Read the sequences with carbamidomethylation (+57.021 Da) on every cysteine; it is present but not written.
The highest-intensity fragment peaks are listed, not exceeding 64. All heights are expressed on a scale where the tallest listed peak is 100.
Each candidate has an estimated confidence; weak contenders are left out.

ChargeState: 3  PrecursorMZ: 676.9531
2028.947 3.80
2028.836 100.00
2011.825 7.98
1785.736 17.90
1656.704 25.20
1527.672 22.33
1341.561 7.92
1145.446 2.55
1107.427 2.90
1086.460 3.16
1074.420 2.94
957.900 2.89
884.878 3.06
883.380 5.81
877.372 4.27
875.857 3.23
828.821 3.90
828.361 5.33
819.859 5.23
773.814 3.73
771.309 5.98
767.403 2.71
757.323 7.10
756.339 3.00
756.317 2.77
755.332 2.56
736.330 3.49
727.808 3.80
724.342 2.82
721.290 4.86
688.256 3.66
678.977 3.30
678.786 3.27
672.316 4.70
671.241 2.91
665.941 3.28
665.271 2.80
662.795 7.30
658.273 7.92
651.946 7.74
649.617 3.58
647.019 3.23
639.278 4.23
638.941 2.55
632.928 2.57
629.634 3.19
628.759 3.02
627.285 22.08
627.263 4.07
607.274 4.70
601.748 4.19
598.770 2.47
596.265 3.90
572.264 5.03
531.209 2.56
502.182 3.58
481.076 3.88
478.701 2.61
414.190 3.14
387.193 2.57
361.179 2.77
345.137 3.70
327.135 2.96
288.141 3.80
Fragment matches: 361.179 -> y3; 627.285 -> y5; 756.317 -> y6; 414.190 -> y7²⁺; 478.701 -> y8²⁺; 607.274 -> y10²⁺; 1527.672 -> y13; 1656.704 -> y14; 1785.736 -> y15; 957.900 -> y16²⁺; 502.182 -> b5; 601.748 -> b11²⁺; 598.770 -> y10-NH3²⁺; 662.795 -> y11-H2O²⁺; 755.332 -> y13-H2O²⁺; 819.859 -> y14-H2O²⁺; 884.878 -> y15-NH3²⁺; 628.759 -> b12-NH3²⁺; 2028.836 -> parent
Best candidate: GGEEEGQEKEEAEHEGER
Conf.: 0.99
Mods: none
Molecular formula: C79H121N25O38
Mass error: +3.5 ppm
Explained intensity: 57%
Cleavages seen: 10 of 17
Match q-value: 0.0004
Protein: Cilia- and flagella-associated protein 251 (Cfap251, E9Q743)
Residues: 237-254
Neutral mass: 2027.837 Da

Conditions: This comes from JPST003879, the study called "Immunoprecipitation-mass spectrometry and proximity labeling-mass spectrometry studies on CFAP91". This sample is of Mus musculus origin. Conditions of this sample: method: nanoLC-MS/MS, timsTOF Pro. Cleaved with trypsin.